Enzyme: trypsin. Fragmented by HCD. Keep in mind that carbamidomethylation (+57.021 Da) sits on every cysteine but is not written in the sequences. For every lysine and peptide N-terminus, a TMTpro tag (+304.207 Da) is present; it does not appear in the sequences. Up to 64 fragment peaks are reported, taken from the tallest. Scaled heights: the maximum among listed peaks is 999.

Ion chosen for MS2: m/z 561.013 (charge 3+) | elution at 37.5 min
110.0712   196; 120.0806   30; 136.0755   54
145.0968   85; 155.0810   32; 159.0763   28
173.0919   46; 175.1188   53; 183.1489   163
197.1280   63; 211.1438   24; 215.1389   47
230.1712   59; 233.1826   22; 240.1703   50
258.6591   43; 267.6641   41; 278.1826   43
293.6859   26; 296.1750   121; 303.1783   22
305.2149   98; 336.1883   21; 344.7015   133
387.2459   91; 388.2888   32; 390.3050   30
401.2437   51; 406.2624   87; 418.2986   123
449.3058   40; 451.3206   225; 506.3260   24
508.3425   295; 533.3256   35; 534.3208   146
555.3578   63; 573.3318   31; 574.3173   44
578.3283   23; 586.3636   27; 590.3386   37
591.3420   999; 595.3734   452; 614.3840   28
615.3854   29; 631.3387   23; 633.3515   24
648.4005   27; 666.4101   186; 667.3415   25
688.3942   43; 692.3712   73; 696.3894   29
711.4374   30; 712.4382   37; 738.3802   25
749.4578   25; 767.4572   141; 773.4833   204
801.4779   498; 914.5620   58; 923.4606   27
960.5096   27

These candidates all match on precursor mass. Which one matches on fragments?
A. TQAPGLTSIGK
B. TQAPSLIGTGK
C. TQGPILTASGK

Choice C, TQGPILTASGK. Matching the b and y ions to the spectrum gives 4 for A, 5 for B and 11 for C.

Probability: 90%
Matched peaks:
| m/z | ion |
|---|---|
| 145.0968 | internal TA-CO |
| 155.0810 | internal GP |
| 159.0763 | internal AS |
| 173.0919 | internal TA |
| 183.1489 | internal PI-CO |
| 197.1280 | internal LT-H2O |
| 211.1438 | internal PI |
| 215.1389 | internal LT |
| 305.2149 | tag ion |
| 406.2624 | b1 |
| 451.3206 | y1 |
| 506.3260 | a2 |
| 508.3425 | y2 |
| 534.3208 | b2 |
| 573.3318 | b3-H2O |
| 574.3173 | b3-NH3 |
| 591.3420 | b3 |
| 595.3734 | y3 |
| 648.4005 | y4-H2O |
| 666.4101 | y4 |
| 688.3942 | b4 |
| 767.4572 | y5 |
| 773.4833 | a5 |
| 801.4779 | b5 |
| 914.5620 | b6 |